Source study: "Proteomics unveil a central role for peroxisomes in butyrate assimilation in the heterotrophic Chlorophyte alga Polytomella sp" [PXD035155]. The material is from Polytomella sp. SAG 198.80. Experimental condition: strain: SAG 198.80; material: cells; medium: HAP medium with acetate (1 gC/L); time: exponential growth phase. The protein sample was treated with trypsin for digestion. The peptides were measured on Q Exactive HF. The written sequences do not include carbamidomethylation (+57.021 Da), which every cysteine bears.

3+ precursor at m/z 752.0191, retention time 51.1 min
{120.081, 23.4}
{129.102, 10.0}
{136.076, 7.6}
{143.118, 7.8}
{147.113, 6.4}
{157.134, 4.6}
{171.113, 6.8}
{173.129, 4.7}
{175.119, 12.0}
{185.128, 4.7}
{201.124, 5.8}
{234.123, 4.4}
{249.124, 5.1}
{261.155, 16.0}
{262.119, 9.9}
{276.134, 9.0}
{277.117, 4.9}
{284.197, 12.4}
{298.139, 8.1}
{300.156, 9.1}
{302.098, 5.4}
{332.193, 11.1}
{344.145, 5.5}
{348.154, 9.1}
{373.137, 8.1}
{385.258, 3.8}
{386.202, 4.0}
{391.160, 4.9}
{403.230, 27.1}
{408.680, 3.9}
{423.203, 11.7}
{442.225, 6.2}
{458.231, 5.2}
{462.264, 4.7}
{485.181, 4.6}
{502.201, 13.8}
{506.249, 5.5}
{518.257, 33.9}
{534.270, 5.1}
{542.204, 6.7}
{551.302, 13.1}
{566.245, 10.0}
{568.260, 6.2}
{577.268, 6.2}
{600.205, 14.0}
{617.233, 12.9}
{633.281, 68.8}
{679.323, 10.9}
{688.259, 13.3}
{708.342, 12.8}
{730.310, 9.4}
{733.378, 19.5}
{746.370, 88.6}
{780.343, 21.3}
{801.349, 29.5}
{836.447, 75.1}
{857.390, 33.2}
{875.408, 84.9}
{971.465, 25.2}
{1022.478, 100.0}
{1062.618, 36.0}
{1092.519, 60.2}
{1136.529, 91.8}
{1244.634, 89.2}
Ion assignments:
  120.08 imm(F)
  129.10 y1-H2O
  143.12 a2
  147.11 y1
  157.13 internal-IA-CO
  171.11 b2
  185.13 internal-IA
  234.12 internal-FN-CO
  249.12 internal-FE-CO
  261.16 y2
  262.12 internal-FN
  277.12 internal-FE
  284.20 b3
  300.16 internal-IAD
  302.10 internal-DDA
  332.19 y3
  344.15 internal-LDD
  373.14 internal-DDAA
  386.20 y4-NH3
  391.16 internal-NFE
  403.23 y4
  518.26 y5
  633.28 y6
  746.37 y7
  875.41 y8
  971.47 b10
  1022.48 y9
  1136.53 y10
Potential peptides:
- GLIADGMQNAFNFELDDAANK: high, 99%
PTMs: none; Elemental formula: C97H148N26O34S; Monoisotopic mass: 2253.0372 Da; Source protein: Probable acetate kinase (PPAR00522_LOCUS19293, A0A7S0VF08); Protein positions: 351-371